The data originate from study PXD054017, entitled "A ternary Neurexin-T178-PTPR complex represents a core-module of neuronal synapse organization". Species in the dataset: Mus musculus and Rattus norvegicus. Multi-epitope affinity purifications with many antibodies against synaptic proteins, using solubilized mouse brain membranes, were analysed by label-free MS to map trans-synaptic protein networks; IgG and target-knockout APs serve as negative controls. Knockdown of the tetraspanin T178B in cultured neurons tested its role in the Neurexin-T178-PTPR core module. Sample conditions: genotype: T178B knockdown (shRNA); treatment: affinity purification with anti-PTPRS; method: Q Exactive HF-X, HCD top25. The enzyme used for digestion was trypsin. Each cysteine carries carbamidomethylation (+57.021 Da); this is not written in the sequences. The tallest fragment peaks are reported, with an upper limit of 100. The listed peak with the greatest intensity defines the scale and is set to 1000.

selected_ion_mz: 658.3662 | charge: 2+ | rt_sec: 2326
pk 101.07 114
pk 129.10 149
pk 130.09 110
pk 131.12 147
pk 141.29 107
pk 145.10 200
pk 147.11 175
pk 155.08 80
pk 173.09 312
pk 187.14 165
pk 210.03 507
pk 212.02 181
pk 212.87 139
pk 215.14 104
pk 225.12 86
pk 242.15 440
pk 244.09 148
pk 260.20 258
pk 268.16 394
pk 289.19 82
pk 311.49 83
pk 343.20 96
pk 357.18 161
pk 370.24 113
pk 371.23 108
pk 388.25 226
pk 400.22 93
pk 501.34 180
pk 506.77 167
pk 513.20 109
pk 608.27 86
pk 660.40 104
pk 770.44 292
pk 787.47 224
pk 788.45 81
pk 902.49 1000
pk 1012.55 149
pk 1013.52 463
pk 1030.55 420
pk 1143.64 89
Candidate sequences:
1. ATIQDQGTLQIK (almost certain)
Monoisotopic mass: 1314.7143 Da
Error: +2.7 ppm
Bond coverage: 8 of 11
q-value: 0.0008
Measured neutral mass: 1314.718 Da
Labelled peaks: 902.49 is y_8; 1013.52 is y_9-NH3; 242.15 is IQ internal; 1030.55 is y_9; 268.16 is b_3-H2O; 173.09 is b_2; 770.44 is y_7-NH3; 260.20 is y_2; 388.25 is y_3; 787.47 is y_7; 145.10 is a_2; 501.34 is y_4; 147.11 is y_1; 506.77 is y_9-H2O^2+; 187.14 is TI-CO internal; 357.18 is IQD internal; 129.10 is y_1-H2O; 1012.55 is y_9-H2O; 244.09 is QD internal; 101.07 is Q immonium; 370.24 is y_3-H2O; 130.09 is y_1-NH3; 371.23 is y_3-NH3; 215.14 is TI internal; 343.20 is TIQ internal; 400.22 is QGTL internal; 1143.64 is y_10; 155.08 is b_2-H2O